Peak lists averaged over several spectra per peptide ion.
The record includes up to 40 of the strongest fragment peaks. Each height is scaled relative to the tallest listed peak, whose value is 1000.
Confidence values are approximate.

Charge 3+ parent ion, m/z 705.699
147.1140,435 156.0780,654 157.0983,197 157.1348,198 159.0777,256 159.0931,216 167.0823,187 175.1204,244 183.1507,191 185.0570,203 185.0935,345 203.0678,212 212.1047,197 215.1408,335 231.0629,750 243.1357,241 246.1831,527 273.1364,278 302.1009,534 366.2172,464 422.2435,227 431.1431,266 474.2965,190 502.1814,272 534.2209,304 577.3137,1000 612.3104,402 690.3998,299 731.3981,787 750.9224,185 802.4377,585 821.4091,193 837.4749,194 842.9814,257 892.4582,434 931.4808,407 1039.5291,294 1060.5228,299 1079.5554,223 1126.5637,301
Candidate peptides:
  DDAEALKKALEEAGAEVEVK [99%]
Modifications: none | Elemental formula: C90H151N23O35 | Backbone bonds with an ion: 12 of 19 | From protein: Large ribosomal subunit protein bL12 (rplL, P0A7K2) | Order taken from the database: K7-L10, G14-E16, V17-E18
Ions assigned: 731.3981 [y7+]; 231.0629 [b2+]; 802.4377 [y8+]; 302.1009 [b3+]; 246.1831 [y2+]; 147.1140 [y1+]; 931.4808 [y9+]; 215.1408 [int(LE-CO)]; 1060.5228 [y10+]; 502.1814 [b5+]; 431.1431 [b4+]; 842.9814 [y16++]; 243.1357 [int(LE)]; 203.0678 [a2+]; 821.4091 [b16++]; 474.2965 [y4+]; 750.9224 [y14++]

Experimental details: The sample derives from Escherichia coli. Acquired with HCD fragmentation.